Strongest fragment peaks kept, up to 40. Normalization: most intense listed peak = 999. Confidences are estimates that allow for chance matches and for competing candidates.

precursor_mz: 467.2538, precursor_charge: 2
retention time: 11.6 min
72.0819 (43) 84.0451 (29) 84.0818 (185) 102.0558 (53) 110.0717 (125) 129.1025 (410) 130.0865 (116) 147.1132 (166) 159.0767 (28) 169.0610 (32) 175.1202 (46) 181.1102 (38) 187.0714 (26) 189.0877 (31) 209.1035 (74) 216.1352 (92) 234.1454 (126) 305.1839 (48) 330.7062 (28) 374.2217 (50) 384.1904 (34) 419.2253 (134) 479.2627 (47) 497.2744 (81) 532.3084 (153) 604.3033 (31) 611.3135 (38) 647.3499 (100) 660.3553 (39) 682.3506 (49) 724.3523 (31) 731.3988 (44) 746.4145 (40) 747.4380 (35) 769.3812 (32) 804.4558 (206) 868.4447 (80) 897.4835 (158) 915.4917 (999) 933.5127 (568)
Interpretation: EGSKINASK
ID confidence: confident, 99%
Close rivals: nothing close
Modified residues: none; Molecular formula: C38H68N12O15; Calculated mass: 932.4927 Da; Explained intensity: 46%; Bond coverage: 8 of 8; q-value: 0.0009; Taxon: Homo sapiens; Stretches of unproven order: none
Labelled peaks: 129.1025 = y_1-H2O; 804.4558 = y_8; 84.0818 = immonium K-NH3; 147.1132 = y_1; 532.3084 = y_5; 419.2253 = y_4; 234.1454 = y_2; 130.0865 = y_1-NH3; 216.1352 = y_2-H2O; 497.2744 = b_5-H2O; 102.0558 = a_1; 374.2217 = y_7 2+; 682.3506 = b_7-H2O; 305.1839 = y_3; 611.3135 = b_6-H2O; 747.4380 = y_7; 384.1904 = b_4-H2O; 769.3812 = b_8-H2O; 169.0610 = b_2-H2O; 84.0451 = immonium E-H2O; 330.7062 = y_6 2+; 159.0767 = a_2; 187.0714 = b_2

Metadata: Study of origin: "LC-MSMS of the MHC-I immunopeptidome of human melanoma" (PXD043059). Sample origin: Homo sapiens. Experimental condition: extract: MHC class I immunoprecipitated peptides. Enzyme: none (no digestion step). Which instrument? orbitrap.